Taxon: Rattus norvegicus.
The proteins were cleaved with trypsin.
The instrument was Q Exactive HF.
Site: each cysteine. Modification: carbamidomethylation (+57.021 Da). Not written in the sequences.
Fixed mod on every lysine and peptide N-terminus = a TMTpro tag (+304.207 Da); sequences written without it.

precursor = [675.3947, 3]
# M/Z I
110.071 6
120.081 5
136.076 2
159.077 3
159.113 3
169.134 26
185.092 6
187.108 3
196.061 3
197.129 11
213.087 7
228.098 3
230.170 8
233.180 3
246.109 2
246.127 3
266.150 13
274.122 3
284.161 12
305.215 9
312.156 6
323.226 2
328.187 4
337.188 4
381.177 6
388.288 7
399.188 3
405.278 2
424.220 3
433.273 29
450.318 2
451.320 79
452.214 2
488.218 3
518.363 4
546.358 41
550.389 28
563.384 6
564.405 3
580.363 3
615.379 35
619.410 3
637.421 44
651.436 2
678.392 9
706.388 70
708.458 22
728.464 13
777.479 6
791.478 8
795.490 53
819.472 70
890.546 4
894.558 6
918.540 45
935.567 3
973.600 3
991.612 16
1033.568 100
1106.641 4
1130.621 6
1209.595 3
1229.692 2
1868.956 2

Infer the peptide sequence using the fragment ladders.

Precursor neutral mass is 2023.162 Da (m/z 675.3947, charge state 3+).

y ladder from the C-terminus, baseline water + proton = 19.018:
y1 451.320: +432.302 = K(+304.21)
y2 550.389: +99.069 = V
y3 637.421: +87.032 = S
y4 708.458: +71.037 = A
y5 795.490: +87.032 = S
y6 894.558: +99.068 = V
y7 991.612: +97.054 = P
y8 1106.641: +115.029 = D
Subtract the last y ion from the whole peptide (MH+): 917.53 = an unassigned stretch

b ladder (N-terminus first), start = proton (1.007):
b1 433.273: +432.266 = Q with the terminal +304.21
b2 546.358: +113.085 = L/I
b3 706.388: +160.030 = C(+57.02)
b4 819.472: +113.084 = L/I
b5 918.540: +99.068 = V
b6 1033.568: +115.028 = D
b7 1130.621: +97.053 = P
b8 1229.692: +99.071 = V

We match the spectrum to QICLVDPVSASVK, calculated mass 2023.163 Da. Caveat: nothing in these steps tells L from I.

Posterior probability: 99%
Peak annotations: b6 1033.57; y1 451.32; b3 706.39; b4 819.47; y5 795.49; b5 918.54; y3 637.42; b2 546.36; b1 433.27; y2 550.39; internal PV-CO 169.13; y4 708.46; y7 991.61; internal PVS-H2O 266.15; internal PVS 284.16; internal PV 197.13; tag ion 305.22; a3 678.39; a4 791.48; internal DP 213.09; internal VDP 312.16; b7 1130.62; internal DP-CO 185.09; y5-H2O 777.48; y6 894.56; a5 890.55; internal LVD 328.19; a2 518.36; y8 1106.64; internal VS-CO 159.11; internal VS 187.11; internal CLVD 488.22; internal IC 274.12; y7-H2O 973.60; internal IC-CO 246.13; internal SAS-H2O 228.10; internal SA 159.08; internal DPVS 399.19; y3-H2O 619.41; a1 405.28; b8 1229.69; internal SAS 246.11